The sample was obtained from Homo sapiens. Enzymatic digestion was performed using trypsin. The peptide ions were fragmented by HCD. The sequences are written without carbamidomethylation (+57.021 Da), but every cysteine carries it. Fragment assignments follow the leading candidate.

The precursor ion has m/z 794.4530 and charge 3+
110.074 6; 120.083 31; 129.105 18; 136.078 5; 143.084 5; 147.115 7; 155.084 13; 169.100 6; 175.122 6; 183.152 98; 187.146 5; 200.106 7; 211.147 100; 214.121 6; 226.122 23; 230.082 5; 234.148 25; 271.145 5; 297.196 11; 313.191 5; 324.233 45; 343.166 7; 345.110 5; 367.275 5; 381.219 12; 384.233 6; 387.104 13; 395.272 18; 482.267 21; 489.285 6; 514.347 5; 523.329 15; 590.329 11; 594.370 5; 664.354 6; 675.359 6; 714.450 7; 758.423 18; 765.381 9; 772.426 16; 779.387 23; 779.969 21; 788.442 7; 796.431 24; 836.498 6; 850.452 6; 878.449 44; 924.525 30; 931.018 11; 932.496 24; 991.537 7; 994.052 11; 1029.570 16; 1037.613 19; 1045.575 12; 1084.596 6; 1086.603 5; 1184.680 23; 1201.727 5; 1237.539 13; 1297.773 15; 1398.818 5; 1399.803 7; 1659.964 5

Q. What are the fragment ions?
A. 147.115 -> y(1) +K | 234.148 -> y(2) +S | 381.219 -> y(3) +F | 482.267 -> y(4) +T | 796.431 -> y(7) +NTV | 924.525 -> y(8) +K | 1037.613 -> y(9) +I | 1184.680 -> y(10) +F | 1297.773 -> y(11) +L | 1398.818 -> y(12) +T | 994.052 -> y(17)++ | 1029.570 -> y(18)++ +A | 211.147 -> b(2) +PL | 324.233 -> b(3) +L | 395.272 -> b(4) +A | 523.329 -> b(5) +Q | 594.370 -> b(6) +A | 1084.596 -> b(10) | 129.105 -> y(1)-H2O | 183.152 -> a(2) | 367.275 -> a(4) | 200.106 -> AQ internal | 271.145 -> AQA internal | 313.191 -> LAQ internal | 384.233 -> LAQA internal | 120.083 -> F immonium

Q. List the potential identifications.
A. PLLAQAQNFTLFIKNTVTFSK - 0.99